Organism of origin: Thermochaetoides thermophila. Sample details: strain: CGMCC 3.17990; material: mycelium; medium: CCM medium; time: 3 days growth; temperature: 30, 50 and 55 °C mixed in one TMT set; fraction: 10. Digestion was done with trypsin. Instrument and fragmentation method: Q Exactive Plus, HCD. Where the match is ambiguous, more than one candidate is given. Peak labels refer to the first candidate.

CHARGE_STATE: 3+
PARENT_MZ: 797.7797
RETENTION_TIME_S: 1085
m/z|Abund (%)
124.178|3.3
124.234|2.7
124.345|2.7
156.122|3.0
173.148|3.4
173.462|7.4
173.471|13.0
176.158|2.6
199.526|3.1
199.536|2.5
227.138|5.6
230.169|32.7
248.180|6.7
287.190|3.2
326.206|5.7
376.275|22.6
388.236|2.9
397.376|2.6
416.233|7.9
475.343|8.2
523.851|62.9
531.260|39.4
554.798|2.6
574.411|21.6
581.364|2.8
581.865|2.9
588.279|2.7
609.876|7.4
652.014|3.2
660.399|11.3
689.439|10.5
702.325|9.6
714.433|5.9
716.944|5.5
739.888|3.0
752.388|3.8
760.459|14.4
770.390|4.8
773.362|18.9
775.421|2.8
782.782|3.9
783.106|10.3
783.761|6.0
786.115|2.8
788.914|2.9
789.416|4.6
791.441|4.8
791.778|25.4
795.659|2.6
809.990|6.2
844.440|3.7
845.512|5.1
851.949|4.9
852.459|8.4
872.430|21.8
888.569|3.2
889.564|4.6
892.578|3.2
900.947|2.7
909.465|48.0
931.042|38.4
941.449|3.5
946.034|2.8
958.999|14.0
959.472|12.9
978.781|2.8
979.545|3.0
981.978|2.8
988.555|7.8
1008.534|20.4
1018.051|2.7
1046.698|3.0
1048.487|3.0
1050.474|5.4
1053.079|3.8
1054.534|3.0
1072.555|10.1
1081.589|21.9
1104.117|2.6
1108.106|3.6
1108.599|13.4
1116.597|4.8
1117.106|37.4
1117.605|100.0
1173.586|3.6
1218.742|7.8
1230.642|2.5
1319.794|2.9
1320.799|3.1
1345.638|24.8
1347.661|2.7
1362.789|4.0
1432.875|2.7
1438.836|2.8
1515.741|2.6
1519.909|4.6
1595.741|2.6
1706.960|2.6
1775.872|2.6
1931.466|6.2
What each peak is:
ion	m/z
y1 +K[+229.1629]	376.28
y2 +V	475.34
y3 +V	574.41
y4 +D	689.44
y5 +K[+229.1629]	1046.70
y5++	523.85
y6++ +D	581.36
y7 +G	1218.74
y7++	609.88
y8 +T	1319.79
y8++	660.40
y9 +L	1432.88
y9++	716.94
y10 +S	1519.91
y10++	760.46
y11++ +V	809.99
y12++ +A	845.51
y14++ +GN	931.04
y15++ +D	988.56
y16++ +E	1053.08
b1 +[+229.1629]-G	287.19
b2 +E	416.23
b3 +D	531.26
b4 +G	588.28
b5 +N	702.33
b6 +A	773.36
b7 +V	872.43
b9 +SL	1072.56
b10 +T	1173.59
b12 +GD	1345.64
b13++ +K[+229.1629]	851.95
b14++ +D	909.47
b15++ +V	959.00
b16++ +V	1008.53
y15-H2O++	979.55
b8-H2O	941.45
b9-H2O	1054.53
b14-NH3++	900.95
a2	388.24
a7	844.44
prec-H2O+++	791.78
whole tag	230.17
y6++ isotope	581.87
y8 isotope	1320.80
ID: [+229.1629]-GEDGNAVSLTGDK[+229.1629]DVVK[+229.1629]
Confidence: 0.99
Mods: a TMT 6/10/11-plex tag on the N-terminus, a TMT 6/10/11-plex tag on K13 and a TMT 6/10/11-plex tag on K17
Molecular formula: C94[13C]12H178N23[15N]3O35
Theoretical neutral mass: 2390.3262 Da
Precursor mass error: -3.7 ppm
Share of listed intensity explained: 59%
Bonds covered: 16 of 16
Organism: Chaetomium thermophilum